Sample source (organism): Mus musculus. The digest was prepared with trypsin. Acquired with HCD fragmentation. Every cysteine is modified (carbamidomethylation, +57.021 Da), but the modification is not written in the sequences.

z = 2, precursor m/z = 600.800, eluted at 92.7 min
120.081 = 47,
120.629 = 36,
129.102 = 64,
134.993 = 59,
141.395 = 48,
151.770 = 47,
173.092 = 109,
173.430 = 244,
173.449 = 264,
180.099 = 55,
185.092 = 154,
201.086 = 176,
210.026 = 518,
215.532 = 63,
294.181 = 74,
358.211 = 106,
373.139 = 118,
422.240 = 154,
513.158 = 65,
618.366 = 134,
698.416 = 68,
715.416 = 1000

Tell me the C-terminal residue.
The residue is lysine (K).

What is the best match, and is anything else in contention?
[Acetyl]-AAEGDPPVQFK
Reliability: 99%

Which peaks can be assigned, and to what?
294.181 y2, 422.240 y3, 618.366 y5, 715.416 y6, 358.211 y6(2+), 185.092 b2, 129.102 y1-H2O, 173.092 internal AE-CO, 201.086 internal AE, 373.139 internal AEGD, 120.081 imm F

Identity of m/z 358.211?
m/z 358.211 represents y6(2+), namely the last 6 residues (PPVQFK), charge 2+.